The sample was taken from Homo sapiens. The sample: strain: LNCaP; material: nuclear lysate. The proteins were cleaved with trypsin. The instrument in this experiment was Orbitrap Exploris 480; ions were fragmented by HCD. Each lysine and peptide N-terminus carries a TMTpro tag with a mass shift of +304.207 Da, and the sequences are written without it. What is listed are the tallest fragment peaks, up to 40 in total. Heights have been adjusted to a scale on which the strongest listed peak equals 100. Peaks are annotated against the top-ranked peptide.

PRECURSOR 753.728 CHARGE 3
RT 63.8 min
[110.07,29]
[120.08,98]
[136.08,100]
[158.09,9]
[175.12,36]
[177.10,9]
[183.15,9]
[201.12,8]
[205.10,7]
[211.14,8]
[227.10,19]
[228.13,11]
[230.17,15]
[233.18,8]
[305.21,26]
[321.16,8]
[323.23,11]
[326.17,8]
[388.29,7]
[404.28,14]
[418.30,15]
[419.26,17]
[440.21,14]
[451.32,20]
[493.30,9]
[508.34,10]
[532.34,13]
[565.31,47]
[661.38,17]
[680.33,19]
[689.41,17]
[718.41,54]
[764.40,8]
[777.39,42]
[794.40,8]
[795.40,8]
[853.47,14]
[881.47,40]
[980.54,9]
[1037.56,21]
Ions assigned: y1 = 175.12, y4 = 565.31, y5 = 680.33, y6 = 777.39, b1 = 419.26, b2 = 532.34, b3 = 661.38, b4 = 718.41, b5 = 881.47, b6 = 980.54, b7 = 1037.56, y1-NH3 = 158.09, y2-NH3 = 321.16, a5 = 853.47, internal-GF-CO = 177.10, internal-LP-CO = 183.15, internal-GF = 205.10, internal-LP = 211.14, internal-NL = 228.13, internal-LPN[+0.9840] = 326.17, internal-NLPN[+0.9840] = 440.21, imm F = 120.08, imm Y = 136.08, intact tag = 305.21
Top candidate: NLEGYVGFANLPN[+0.9840]QVYR
ID confidence: near certain
Theoretical neutral mass: 2258.1656 Da; Backbone bonds with an ion: 11 of 16; Protein match: Septin-7 (SEPTIN7, Q16181); Position in protein: 26-42; Organism: Homo sapiens; Neutral mass: 2258.162 Da